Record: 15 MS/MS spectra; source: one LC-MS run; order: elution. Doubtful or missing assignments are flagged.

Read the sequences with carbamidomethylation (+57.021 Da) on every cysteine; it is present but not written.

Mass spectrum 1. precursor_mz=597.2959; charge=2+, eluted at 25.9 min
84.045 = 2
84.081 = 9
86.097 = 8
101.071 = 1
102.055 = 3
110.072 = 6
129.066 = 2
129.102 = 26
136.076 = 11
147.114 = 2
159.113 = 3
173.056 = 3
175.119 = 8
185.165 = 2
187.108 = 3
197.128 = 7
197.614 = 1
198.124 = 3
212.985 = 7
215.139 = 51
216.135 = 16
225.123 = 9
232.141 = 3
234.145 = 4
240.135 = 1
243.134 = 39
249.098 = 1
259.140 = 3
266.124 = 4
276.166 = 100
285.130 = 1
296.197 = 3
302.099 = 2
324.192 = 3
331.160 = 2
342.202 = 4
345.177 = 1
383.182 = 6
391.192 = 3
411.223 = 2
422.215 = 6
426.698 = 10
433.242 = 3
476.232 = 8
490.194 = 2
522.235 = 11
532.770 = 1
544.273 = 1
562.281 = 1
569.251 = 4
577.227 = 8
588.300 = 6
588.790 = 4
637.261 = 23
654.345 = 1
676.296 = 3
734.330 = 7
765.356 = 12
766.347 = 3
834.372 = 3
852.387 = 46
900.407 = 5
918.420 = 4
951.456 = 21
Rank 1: unidentified

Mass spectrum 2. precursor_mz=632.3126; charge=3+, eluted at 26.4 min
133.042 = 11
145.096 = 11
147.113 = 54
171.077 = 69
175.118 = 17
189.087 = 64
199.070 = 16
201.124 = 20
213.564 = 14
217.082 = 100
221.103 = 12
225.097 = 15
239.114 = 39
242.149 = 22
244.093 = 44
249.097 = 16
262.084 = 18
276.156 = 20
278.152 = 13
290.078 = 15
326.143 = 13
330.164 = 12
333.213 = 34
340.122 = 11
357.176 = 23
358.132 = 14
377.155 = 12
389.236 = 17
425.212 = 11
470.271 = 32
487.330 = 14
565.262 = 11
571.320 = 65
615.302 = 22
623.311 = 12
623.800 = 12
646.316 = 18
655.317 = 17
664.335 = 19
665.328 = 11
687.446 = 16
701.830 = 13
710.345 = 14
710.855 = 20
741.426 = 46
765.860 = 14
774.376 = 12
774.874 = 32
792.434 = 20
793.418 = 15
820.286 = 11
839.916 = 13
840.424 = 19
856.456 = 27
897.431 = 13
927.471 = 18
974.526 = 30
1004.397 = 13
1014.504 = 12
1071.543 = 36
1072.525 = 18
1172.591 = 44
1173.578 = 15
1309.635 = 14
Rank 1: unknown

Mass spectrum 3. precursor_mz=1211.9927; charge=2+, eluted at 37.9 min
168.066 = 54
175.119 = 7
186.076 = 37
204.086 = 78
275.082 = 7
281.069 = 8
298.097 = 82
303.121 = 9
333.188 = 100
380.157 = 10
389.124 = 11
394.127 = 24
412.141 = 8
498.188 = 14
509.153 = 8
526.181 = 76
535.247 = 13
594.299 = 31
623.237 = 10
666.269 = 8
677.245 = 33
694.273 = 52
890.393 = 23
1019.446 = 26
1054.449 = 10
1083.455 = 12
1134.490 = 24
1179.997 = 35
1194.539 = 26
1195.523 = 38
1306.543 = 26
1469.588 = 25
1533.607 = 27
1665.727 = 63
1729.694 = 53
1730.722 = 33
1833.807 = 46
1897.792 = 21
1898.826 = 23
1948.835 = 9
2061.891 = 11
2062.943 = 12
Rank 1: none found

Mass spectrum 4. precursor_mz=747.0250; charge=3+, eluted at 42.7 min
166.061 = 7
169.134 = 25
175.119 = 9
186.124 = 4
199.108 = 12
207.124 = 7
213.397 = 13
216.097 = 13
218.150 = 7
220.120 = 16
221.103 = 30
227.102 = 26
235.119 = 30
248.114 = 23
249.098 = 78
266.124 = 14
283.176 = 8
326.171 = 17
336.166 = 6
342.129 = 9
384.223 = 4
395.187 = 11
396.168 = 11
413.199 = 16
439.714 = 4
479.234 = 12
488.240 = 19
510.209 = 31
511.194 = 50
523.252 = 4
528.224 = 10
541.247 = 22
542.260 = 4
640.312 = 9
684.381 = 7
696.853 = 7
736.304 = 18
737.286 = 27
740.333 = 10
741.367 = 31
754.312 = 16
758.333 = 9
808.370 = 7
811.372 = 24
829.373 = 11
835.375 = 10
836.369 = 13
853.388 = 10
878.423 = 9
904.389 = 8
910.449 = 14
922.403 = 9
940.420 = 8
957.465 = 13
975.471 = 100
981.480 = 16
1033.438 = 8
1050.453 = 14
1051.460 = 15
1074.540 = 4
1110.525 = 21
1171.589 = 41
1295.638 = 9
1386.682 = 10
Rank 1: none found
A peptide near this m/z would explain some peaks: TPGKEAVAMESFAR (2+), giving y1 (175.119), b2 (199.108), b4 (384.223), y7 (811.372), y8 (910.449), y9 (981.480), y10 (1110.525), y12 (1295.638)

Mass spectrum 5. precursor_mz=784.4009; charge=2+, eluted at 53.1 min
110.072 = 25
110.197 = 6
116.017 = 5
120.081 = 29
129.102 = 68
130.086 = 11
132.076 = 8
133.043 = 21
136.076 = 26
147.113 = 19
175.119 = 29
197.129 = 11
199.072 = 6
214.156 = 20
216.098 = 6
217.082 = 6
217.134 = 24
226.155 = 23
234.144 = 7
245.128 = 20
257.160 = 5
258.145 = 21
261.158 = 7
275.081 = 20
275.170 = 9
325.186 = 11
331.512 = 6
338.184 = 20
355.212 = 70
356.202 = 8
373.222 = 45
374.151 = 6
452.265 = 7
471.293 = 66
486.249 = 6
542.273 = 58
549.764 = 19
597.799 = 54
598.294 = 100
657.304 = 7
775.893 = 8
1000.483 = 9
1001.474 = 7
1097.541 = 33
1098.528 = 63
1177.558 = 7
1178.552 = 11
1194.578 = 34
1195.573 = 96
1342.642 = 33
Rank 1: no peptide assigned

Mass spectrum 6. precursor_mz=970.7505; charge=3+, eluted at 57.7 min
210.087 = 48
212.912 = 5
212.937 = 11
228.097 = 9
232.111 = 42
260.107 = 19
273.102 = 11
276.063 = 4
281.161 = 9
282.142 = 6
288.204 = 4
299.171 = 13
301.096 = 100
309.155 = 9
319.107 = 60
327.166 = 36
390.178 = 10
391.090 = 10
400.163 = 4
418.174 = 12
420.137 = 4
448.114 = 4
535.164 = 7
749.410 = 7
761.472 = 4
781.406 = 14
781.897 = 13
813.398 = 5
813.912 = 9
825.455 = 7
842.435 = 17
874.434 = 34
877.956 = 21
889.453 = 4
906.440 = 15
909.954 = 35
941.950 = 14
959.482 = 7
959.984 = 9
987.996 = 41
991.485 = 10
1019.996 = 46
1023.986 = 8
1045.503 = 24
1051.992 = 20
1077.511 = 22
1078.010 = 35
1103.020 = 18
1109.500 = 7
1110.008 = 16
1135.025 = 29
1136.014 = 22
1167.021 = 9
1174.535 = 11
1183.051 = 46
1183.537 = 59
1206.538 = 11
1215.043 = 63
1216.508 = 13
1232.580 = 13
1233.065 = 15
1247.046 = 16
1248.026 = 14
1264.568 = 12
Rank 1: GTCVCDDGYAGEYCVASRPLPM(ox)M(ox)LR
Estimated probability: 90%
Theoretical neutral mass: 2909.2275 Da | Mass error: +0.8 ppm | Intensity explained: 42% | Bonds covered: 10 of 24 | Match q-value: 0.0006 | Residues whose order the peaks leave open: G1-C3, G8-Y9, G11-E12, Y13-R18, P19-M23, L24-R25
Peak annotations: y2 (288.204), y7 (889.453), y13(2+) (813.398), y15(2+) (906.440), y16(2+) (941.950), y18(2+) (1051.992), y19(2+) (1109.500), y20(2+) (1167.021), y21(2+) (1247.046), b3 (319.107), b4 (418.174), y15-64(2+) (874.434), y16-64(2+) (909.954), y18-64(2+) (1019.996), y19-64(2+) (1077.511), y20-64(2+) (1135.025), b3-18 (301.096), b4-18 (400.163), a4 (390.178), internal CDD (391.090), internal CVC (420.137), internal CDDG (448.114), internal CVCD (535.164), y19-64(2+) 13C (1078.010), y19(2+) 13C (1110.008)

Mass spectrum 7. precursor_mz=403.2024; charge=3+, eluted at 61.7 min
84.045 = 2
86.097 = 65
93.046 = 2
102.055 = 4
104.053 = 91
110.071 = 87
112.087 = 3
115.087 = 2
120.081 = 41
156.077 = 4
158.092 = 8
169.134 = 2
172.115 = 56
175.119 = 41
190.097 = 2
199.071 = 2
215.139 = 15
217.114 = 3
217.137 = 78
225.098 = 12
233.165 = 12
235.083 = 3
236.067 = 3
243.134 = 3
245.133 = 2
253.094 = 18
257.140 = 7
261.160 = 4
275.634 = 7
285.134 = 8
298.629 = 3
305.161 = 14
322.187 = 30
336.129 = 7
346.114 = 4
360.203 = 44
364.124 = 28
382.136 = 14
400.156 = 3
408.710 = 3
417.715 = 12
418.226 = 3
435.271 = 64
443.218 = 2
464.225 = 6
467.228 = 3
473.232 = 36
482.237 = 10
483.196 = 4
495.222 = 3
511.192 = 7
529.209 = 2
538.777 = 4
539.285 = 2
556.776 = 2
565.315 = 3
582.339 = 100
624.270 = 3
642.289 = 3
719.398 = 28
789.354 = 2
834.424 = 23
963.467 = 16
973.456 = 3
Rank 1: MIEDHFLFR
Estimated probability: 99%
Theoretical neutral mass: 1206.5856 Da | Mass error: -0.2 ppm | Intensity explained: 86% | Bonds covered: 8 of 8 | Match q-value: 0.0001 | Residues whose order the peaks leave open: none
Peak annotations: y1 (175.119), y2 (322.187), y3 (435.271), y4 (582.339), y5 (719.398), y5(2+) (360.203), y6 (834.424), y6(2+) (417.715), y7 (963.467), y7(2+) (482.237), y8(2+) (538.777), b2 (245.133), y1-17 (158.092), y2-17 (305.161), y4-17 (565.315), y6-18(2+) (408.710), y7-18(2+) (473.232), a2 (217.137), internal IE-28 (215.139), internal DH-28 (225.098), internal FL-28 (233.165), internal IE (243.134), internal DH (253.094), internal HF-28 (257.140), internal FL (261.160), internal HF (285.134), internal EDH-18 (364.124), internal EDH (382.136), internal IEDH (495.222), imm(E-18) (84.045), imm(L/I) (86.097), imm(E) (102.055), imm(M) (104.053), imm(H) (110.071), imm(R-17) (112.087), imm(F) (120.081)

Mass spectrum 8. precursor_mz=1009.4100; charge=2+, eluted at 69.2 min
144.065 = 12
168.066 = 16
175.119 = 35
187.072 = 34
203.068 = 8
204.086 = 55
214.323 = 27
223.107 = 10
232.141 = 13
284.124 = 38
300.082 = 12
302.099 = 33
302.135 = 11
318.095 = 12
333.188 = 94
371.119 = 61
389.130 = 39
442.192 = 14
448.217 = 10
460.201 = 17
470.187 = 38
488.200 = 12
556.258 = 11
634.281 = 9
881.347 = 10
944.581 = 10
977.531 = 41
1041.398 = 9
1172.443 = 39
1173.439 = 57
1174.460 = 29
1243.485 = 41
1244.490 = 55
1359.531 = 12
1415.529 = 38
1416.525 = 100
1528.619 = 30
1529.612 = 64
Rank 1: no peptide assigned

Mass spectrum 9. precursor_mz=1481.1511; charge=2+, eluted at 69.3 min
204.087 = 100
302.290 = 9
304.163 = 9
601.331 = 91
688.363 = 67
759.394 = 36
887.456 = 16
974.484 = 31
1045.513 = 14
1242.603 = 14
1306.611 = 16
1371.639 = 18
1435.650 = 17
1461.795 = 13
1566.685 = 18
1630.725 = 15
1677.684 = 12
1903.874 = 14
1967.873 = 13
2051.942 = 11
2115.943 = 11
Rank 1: AMEAGGQTTFCLQMENM(ox)ASQASPSIER
Estimated probability: 90%
Theoretical neutral mass: 2960.2773 Da | Mass error: +3.5 ppm | Intensity explained: 65% | Bonds covered: 11 of 26 | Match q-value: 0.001 | Residues whose order the peaks leave open: A1-F10, C11-Q13, N16-M17, P23-I25, E26-R27
Peak annotations: y2 (304.163), y5 (601.331), y6 (688.363), y7 (759.394), y8 (887.456), y9 (974.484), y10 (1045.513), y12 (1306.611), y13 (1435.650), y14 (1566.685), y17 (1967.873), y12-64 (1242.603), y17-64 (1903.874)

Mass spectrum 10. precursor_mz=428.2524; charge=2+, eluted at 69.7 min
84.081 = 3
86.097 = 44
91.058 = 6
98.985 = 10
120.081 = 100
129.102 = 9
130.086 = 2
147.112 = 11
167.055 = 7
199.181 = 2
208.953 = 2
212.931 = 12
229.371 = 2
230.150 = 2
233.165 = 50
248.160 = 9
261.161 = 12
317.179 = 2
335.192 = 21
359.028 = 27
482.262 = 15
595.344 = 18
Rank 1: FLIFSTK
Estimated probability: 90%
Theoretical neutral mass: 854.4902 Da | Mass error: +0.1 ppm | Intensity explained: 81% | Bonds covered: 5 of 6 | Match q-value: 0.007 | Residues whose order the peaks leave open: F1-L2
Peak annotations: y1 (147.112), y2 (248.160), y3 (335.192), y4 (482.262), y5 (595.344), b2 (261.161), y1-18 (129.102), y1-17 (130.086), y2-18 (230.150), y3-18 (317.179), a2 (233.165), imm(K-17) (84.081), imm(L/I) (86.097), imm(F) (120.081)

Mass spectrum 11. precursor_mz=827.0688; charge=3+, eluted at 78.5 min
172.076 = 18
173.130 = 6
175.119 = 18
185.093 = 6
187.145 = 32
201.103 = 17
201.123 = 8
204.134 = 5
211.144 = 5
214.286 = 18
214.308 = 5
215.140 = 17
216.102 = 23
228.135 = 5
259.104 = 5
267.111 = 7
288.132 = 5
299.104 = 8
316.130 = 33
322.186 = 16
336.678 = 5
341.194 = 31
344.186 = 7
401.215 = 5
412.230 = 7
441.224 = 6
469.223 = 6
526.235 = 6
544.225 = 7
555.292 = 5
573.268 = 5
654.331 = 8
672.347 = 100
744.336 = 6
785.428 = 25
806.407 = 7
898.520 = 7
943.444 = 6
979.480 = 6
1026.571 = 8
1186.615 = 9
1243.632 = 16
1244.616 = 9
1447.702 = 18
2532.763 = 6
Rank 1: unassigned

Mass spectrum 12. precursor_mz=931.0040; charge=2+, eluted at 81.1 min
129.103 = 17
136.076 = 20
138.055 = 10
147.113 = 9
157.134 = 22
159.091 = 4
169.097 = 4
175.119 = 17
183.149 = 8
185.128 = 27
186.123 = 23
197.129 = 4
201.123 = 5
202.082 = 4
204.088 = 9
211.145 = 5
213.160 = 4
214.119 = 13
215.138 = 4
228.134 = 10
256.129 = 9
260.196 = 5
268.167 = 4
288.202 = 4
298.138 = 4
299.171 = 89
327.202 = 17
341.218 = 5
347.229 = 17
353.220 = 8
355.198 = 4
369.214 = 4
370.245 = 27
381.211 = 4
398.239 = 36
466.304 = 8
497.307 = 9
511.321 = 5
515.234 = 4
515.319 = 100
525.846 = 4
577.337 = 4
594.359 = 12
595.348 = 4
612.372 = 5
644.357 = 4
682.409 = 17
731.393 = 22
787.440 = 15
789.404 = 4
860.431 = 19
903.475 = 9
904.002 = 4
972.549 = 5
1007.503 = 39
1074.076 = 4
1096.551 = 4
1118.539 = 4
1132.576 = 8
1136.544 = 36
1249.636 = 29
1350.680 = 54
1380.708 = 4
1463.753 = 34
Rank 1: unassigned

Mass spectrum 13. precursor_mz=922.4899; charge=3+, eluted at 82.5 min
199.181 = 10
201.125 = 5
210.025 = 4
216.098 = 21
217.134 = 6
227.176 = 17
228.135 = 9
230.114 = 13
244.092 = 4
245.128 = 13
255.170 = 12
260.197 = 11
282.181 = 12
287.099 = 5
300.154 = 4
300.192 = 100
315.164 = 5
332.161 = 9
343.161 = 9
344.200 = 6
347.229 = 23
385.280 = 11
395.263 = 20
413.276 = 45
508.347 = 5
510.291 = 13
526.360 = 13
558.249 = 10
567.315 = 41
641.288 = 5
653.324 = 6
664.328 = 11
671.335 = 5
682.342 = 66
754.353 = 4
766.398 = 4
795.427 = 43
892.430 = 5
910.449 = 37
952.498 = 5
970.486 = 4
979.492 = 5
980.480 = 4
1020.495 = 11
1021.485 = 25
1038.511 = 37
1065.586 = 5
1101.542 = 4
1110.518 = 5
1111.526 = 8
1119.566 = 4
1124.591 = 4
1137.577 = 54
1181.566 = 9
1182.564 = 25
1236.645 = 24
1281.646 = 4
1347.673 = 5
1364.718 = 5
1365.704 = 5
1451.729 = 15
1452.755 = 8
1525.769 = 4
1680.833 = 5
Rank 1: unidentified

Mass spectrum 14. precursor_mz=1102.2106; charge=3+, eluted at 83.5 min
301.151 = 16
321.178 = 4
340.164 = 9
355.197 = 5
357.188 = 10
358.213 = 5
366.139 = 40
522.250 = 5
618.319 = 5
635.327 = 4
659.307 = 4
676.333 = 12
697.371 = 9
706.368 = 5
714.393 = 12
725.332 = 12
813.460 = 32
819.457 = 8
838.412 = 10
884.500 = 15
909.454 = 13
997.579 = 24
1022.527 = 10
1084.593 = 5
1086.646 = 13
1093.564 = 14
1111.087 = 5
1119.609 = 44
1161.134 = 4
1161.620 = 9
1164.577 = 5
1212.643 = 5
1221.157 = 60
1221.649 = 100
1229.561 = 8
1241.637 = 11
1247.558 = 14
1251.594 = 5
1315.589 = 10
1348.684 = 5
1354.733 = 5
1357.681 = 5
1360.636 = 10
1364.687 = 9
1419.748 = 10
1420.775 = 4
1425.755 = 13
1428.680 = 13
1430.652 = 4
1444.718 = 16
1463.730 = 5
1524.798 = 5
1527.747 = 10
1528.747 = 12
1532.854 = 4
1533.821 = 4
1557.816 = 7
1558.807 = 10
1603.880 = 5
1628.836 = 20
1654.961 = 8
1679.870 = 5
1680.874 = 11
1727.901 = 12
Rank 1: no peptide assigned

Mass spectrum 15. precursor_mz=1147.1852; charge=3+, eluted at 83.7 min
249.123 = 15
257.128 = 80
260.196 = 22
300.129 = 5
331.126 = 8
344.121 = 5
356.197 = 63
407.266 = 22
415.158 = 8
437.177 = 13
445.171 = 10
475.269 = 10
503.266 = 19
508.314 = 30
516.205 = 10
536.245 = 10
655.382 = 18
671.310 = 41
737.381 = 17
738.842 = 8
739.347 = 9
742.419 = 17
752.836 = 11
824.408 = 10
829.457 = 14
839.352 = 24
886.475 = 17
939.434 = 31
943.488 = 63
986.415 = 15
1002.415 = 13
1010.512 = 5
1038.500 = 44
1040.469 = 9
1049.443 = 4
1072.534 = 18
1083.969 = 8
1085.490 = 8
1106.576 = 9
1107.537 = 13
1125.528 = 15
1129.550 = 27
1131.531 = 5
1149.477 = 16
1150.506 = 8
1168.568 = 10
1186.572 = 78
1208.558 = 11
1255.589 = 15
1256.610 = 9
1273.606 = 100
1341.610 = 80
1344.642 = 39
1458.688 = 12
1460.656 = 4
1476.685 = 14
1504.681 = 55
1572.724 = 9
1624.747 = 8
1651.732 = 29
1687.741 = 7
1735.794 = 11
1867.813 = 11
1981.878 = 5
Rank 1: none found

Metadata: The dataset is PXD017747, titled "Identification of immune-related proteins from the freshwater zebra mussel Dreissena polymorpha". Derived from Dreissena polymorpha. Peptides were generated by digestion with trypsin. The instrument used was Q Exactive HF.